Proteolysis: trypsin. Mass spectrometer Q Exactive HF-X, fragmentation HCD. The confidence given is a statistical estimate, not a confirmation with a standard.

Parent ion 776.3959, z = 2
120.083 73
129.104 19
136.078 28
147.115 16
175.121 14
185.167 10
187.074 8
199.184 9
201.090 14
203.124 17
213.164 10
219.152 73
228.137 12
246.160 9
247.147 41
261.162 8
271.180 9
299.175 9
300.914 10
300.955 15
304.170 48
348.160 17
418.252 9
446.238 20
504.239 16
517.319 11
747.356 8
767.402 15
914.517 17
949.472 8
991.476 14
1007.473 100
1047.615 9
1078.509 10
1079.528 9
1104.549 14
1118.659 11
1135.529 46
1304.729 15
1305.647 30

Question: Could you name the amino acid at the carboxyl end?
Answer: The residue is arginine (R).

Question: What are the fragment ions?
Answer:
ion	m/z
immonium F	120.083
immonium Y	136.078
y1	175.121
int DA	187.074
int AE	201.090
a2	219.152
int GLG	228.137
y2	246.160
b2	247.147
int GLGA	299.175
b3	304.170
y4	446.238
y8^2	504.239
y6	747.356
y8	1007.473
y9	1078.509
y10	1135.529
y12	1305.647

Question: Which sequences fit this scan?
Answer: FVGLGAPYWDAEAR, 0.99

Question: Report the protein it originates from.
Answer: Glycerol kinase (glpK, A0A1D2L4W1, Brochothrix thermosphacta), residues 348 to 361.

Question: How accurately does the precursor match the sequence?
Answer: The computed m/z is 776.3832; the error is therefore +16.4 ppm.